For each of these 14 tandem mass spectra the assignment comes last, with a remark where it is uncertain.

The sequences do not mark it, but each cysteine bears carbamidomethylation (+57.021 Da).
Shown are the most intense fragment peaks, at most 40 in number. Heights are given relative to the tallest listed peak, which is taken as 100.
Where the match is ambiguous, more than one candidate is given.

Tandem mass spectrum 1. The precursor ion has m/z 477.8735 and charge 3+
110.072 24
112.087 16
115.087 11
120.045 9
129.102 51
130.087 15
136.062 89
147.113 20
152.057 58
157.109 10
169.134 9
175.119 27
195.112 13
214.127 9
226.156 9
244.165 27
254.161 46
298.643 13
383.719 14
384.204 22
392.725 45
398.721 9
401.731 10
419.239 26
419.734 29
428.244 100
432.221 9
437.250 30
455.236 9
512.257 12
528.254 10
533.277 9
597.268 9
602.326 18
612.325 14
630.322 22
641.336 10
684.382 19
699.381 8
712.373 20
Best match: no reliable match

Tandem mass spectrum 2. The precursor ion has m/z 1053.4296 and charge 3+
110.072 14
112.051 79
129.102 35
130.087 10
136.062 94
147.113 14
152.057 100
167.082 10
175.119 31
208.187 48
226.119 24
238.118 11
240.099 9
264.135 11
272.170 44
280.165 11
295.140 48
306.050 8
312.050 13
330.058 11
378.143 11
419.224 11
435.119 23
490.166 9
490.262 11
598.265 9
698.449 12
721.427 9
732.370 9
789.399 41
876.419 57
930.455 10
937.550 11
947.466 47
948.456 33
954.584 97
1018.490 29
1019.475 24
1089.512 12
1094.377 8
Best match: unassigned

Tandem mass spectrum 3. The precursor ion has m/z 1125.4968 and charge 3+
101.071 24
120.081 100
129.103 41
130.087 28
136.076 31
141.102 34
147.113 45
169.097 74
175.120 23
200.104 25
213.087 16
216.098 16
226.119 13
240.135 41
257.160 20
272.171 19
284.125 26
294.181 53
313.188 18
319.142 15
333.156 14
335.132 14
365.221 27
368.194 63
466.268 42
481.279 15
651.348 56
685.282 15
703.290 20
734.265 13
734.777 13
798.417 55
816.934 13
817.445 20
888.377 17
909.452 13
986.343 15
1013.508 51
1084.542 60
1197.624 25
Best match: no reliable match

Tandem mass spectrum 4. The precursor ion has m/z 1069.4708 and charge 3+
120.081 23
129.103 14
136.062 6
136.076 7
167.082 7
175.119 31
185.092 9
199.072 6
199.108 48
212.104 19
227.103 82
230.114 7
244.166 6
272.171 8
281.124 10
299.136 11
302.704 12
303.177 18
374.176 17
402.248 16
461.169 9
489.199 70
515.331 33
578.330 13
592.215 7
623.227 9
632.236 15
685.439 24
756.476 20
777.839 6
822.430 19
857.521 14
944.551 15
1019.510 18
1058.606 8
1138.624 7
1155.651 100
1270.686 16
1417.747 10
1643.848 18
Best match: QTTM(ox)MS(ph)NASDDTAIPEFDPNSTAGILVQR
Match probability: 40%
Other possibilities: QTTM(ox)MSNAS(ph)DDTAIPEFDPNSTAGILVQR, 40%; QTTM(ox)MSNASDDT(ph)AIPEFDPNSTAGILVQR, 15%
Peak identities (first sequence):
m/z 120.081: imm(F)
m/z 175.119: y1
m/z 199.108: internal-PE-CO
m/z 212.104: b2-H2O
m/z 227.103: internal-PE
m/z 230.114: b2
m/z 281.124: internal-PNS-H2O
m/z 299.136: internal-PNS
m/z 303.177: y2
m/z 374.176: internal-PEF
m/z 402.248: y3
m/z 461.169: b4-NH3
m/z 489.199: internal-PEFD
m/z 515.331: y4
m/z 578.330: y11++
m/z 592.215: b5-NH3
m/z 685.439: y6
m/z 756.476: y7
m/z 822.430: y15++
m/z 857.521: y8
m/z 944.551: y9
m/z 1058.606: y10
m/z 1138.624: y11-NH3
m/z 1155.651: y11
m/z 1270.686: y12
m/z 1417.747: y13
m/z 1643.848: y15

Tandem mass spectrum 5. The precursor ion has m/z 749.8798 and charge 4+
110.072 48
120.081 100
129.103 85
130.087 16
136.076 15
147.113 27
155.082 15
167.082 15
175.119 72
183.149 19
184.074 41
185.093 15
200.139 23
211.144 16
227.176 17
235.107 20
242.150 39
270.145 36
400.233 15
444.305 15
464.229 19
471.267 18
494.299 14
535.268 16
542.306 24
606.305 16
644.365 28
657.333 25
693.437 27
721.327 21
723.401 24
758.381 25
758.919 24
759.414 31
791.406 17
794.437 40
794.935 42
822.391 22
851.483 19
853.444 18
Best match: not identified

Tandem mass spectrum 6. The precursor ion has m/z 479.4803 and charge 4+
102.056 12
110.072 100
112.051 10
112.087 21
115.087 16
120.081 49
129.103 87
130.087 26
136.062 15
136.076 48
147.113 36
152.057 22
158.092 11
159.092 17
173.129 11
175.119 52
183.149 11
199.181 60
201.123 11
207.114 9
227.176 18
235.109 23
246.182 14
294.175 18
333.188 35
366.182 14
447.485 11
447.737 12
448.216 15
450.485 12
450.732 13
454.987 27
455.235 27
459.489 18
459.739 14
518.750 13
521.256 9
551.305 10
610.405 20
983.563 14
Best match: no reliable match

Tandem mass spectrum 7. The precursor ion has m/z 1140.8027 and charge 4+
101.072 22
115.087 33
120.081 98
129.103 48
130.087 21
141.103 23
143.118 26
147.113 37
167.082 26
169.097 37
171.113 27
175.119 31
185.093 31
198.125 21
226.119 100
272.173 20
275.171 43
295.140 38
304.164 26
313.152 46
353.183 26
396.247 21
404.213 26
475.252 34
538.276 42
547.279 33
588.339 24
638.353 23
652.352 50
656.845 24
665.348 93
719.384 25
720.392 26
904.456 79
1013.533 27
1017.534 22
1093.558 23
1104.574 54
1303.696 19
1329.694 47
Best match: unassigned

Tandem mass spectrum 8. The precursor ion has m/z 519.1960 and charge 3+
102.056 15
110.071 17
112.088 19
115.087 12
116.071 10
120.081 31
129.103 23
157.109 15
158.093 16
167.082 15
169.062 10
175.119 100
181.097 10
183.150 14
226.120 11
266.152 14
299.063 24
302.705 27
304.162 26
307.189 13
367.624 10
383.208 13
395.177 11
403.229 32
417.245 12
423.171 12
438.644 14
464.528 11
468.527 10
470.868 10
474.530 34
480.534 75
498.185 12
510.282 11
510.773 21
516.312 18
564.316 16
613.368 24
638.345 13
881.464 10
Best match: no peptide assigned

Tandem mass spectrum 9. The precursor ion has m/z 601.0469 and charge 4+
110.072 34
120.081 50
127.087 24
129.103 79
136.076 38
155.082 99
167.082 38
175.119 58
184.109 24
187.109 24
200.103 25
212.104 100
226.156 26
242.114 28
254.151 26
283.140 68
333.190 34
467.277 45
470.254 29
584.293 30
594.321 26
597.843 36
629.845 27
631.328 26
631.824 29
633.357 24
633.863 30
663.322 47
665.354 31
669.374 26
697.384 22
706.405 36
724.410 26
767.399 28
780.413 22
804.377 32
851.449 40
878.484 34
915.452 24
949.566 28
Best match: no confident match

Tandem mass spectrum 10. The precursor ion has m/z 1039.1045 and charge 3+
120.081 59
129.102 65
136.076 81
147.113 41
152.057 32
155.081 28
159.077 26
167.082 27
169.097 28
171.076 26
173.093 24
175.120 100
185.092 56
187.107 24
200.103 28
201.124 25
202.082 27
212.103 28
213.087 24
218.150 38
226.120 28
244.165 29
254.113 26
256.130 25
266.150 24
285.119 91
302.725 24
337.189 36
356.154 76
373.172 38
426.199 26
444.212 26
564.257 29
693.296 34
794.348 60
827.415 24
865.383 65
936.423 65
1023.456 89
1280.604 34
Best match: none found

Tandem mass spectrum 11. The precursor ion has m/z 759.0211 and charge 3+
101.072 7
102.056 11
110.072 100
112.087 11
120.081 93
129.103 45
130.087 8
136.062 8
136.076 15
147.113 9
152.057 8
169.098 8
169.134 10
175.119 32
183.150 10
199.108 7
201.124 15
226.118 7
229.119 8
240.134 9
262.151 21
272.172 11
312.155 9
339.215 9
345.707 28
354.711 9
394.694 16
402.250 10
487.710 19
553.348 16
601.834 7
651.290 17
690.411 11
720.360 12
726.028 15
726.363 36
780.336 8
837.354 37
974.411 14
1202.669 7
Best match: no reliable match

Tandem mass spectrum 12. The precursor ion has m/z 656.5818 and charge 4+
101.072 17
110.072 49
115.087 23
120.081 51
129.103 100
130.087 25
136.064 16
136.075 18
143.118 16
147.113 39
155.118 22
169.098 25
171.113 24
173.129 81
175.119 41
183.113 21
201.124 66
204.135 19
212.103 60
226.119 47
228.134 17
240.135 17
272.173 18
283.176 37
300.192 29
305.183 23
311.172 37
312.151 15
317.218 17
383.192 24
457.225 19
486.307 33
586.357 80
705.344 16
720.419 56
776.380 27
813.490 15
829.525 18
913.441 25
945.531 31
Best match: no reliable match

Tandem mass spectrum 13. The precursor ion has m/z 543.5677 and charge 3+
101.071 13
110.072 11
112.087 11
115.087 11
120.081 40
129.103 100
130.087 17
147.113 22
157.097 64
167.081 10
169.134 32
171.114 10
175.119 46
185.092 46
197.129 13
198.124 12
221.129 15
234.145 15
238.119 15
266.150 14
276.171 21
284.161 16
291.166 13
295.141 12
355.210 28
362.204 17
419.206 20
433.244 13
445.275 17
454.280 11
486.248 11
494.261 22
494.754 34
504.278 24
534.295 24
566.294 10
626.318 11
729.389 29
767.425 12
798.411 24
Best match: none found

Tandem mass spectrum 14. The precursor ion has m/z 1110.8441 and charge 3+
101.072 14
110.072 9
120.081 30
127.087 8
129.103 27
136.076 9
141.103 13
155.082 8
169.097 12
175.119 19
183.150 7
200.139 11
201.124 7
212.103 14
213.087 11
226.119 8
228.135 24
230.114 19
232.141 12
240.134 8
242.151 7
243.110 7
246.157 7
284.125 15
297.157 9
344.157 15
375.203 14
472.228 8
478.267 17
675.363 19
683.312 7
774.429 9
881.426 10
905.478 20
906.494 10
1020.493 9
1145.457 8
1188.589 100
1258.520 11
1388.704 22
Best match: no confident match

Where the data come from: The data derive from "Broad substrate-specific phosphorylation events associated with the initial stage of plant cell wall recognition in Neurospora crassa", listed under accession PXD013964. Species sampled: Neurospora crassa. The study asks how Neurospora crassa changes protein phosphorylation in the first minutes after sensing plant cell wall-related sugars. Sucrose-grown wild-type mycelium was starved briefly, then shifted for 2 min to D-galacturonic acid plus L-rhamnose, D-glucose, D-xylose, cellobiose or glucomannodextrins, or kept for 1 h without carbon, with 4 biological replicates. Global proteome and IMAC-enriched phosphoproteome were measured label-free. MS instrument: Q Exactive.